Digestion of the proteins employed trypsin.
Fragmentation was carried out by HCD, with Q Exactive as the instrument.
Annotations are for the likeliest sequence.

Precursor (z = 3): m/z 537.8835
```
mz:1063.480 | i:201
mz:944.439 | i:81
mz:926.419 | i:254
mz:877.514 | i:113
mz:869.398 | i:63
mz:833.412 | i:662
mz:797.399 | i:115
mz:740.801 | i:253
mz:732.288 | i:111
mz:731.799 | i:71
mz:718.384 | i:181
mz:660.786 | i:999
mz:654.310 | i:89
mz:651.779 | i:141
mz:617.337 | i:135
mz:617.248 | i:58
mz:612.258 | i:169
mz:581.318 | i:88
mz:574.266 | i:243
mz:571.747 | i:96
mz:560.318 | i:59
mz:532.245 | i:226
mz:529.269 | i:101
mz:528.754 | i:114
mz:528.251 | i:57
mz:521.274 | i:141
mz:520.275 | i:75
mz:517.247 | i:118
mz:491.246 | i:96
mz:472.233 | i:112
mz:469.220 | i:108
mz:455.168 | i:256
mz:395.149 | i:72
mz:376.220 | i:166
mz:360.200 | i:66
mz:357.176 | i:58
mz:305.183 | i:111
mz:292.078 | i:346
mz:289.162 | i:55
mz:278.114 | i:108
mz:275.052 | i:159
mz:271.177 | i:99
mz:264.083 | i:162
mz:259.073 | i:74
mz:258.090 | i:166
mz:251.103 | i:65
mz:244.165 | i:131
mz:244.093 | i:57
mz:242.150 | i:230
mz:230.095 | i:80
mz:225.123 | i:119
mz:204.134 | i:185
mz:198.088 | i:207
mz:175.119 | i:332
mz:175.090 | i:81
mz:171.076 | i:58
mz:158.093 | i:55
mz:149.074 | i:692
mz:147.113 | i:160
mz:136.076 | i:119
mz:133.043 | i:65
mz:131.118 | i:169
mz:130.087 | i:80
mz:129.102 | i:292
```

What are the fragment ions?
y(1) = 147.113; y(2) = 204.134; y(3) = 305.183; y(4) = 376.220; y(5) = 491.246; y(6) = 654.310; y(8) = 869.398; y(9) = 926.419; y(10) = 1063.480; y(10)++ = 532.245; y(11)++ = 612.258; y(12)++ = 660.786; y(13)++ = 740.801; b(2) = 292.078; y(1)-H2O = 129.102; y(1)-NH3 = 130.087; y(12)-H2O++ = 651.779; y(13)-H2O++ = 731.799; y(13)-NH3++ = 732.288; a(2) = 264.083; PC(cam)H internal = 395.149; imm C(cam) = 133.043; imm Y = 136.076

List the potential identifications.
MC(cam)PC(cam)HGSQYDATGK, confident

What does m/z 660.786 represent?
For m/z 660.786, the assignment is y(12)++: the last 12 residues (PCHGSQYDATGK), charge 2+.

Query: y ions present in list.
y1, y2, y3, y4, y5, y6, y8, y9, y10, y11, y12 and y13.

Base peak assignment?
Identity of m/z 660.786: y(12)++ - the last 12 residues (PCHGSQYDATGK), charge 2+.

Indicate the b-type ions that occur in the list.
b2.